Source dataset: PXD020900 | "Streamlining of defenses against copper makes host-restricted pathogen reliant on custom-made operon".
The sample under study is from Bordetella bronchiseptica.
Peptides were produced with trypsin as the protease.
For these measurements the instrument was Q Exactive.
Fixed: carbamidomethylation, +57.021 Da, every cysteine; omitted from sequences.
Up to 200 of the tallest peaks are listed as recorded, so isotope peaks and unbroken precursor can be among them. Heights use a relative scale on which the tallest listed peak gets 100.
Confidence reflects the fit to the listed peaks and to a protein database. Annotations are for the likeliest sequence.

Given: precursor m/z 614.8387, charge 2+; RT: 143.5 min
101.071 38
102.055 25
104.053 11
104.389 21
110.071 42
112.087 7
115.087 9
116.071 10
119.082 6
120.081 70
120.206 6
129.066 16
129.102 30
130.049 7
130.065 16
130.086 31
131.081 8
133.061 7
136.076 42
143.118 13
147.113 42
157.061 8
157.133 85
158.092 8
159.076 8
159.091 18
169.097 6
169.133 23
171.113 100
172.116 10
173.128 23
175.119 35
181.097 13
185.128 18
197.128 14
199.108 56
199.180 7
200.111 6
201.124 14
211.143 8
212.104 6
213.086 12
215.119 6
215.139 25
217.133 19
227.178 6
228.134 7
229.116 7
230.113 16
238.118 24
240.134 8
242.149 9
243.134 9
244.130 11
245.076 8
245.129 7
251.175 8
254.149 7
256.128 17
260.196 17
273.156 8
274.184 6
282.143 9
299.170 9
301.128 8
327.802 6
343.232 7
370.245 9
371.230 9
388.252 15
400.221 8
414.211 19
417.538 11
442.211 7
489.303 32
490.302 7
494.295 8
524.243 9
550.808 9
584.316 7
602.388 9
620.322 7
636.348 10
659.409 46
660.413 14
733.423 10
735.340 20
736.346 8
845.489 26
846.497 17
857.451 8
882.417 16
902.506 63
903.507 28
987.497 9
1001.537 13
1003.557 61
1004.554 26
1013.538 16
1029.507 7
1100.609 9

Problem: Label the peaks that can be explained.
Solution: 147.113 -> y1, 260.196 -> y2, 388.252 -> y3, 489.303 -> y4, 602.388 -> y5, 659.409 -> y6, 845.489 -> y7, 902.506 -> y8, 1003.557 -> y9, 1100.609 -> y10, 550.808 -> y10 2+, 129.066 -> b2, 129.102 -> y1-H2O, 130.086 -> y1-NH3, 370.245 -> y3-H2O, 371.230 -> y3-NH3, 101.071 -> a2, 238.118 -> int. PTG-H2O, 256.128 -> int. PTG, 301.128 -> int. GWG, 400.221 -> int. GLTQ, 414.211 -> int. GWGL, 442.211 -> int. PTGW, 159.091 -> imm W, 490.302 -> y4 iso1, 660.413 -> y6 iso1, 846.497 -> y7 iso1, 903.507 -> y8 iso1, 1004.554 -> y9 iso1

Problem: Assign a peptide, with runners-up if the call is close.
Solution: GAPTGWGLTQIK, very high, 99%

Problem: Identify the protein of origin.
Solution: Cys/Met metabolism PLP-dependent enzyme (L490_1772, A0ABR4RBZ9), residues 239 to 250.

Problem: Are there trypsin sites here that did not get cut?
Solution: Count: 0.

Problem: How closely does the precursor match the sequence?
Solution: A theoretical m/z of 614.8379 puts the error at +1.4 ppm.

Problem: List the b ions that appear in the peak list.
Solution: b2.